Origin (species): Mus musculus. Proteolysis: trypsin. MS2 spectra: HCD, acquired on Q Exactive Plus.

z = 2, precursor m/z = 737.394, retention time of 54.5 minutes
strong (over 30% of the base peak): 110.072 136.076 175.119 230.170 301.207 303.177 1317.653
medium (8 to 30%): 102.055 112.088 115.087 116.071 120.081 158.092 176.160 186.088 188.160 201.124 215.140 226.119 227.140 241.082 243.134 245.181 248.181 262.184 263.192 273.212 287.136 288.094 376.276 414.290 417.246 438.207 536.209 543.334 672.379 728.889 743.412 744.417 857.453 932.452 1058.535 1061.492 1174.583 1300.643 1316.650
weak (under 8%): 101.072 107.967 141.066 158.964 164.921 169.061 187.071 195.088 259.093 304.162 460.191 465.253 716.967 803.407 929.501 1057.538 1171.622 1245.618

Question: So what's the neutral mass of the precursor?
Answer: Mass (neutral) 1472.773 Da, computed as (m/z − 1.00728) × 2.

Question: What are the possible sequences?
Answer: (tmt)-ALEEANAELER 90%

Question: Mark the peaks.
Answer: 102.055: imm(E); 112.088: imm(R-NH3); 158.092: y1-NH3; 175.119: y1; 230.170: cleaved tag; 273.212: a1; 287.136: y2-NH3; 301.207: b1; 304.162: y2; 414.290: b2; 417.246: y3; 543.334: b3; 672.379: b4; 743.412: b5; 857.453: b6; 1057.538: b8